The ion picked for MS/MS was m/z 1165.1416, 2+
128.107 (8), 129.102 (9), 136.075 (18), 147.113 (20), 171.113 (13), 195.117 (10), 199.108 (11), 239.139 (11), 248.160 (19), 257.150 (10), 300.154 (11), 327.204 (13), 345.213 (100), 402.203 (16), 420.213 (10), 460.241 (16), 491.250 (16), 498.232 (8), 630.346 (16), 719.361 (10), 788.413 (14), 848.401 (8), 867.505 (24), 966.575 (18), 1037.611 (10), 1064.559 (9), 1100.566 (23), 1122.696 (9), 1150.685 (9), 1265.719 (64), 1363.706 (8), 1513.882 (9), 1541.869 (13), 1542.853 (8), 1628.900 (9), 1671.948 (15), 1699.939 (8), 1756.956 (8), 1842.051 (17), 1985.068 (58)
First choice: IRQNIIEVALDYLSAGLDPTK
Conf.: weak, 50%
Close rivals: IRQNIIEVALDYLSAGIDPTK, weak, 50%
Mass alone cannot separate the I and L versions.
Observed mass: 2328.269 Da
Identified fragments (first sequence): y3 at 345.213, b11 at 1265.719, b18 at 1985.068, b7 at 867.505, y1 at 147.113, y2 at 248.160, b8 at 966.575, imm(Y) at 136.075, y6 at 630.346, y4 at 460.241, a15 at 1671.948, y8 at 788.413, int(VA) at 171.113, y3-H2O at 327.204, b13 at 1541.869, int(EVA) at 300.154, int(PT) at 199.108, b9 at 1037.611, b14 at 1628.900, a10 at 1122.696, b10 at 1150.685, a13 at 1513.882, y10 at 1064.559, y1-H2O at 129.102, b15 at 1699.939, b16 at 1756.956, y13 at 1363.706

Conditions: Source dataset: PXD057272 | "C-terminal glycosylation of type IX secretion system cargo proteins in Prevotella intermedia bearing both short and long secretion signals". Organism: Prevotella intermedia ATCC 25611 = DSM 20706. Recorded for this sample: strain: ATCC 25611; medium: brain-heart infusion and tryptic soy broth with hemin, vitamin K and cysteine; time: 24 h growth. The protein sample was treated with trypsin for digestion. MS instrument: Orbitrap Fusion Lumos.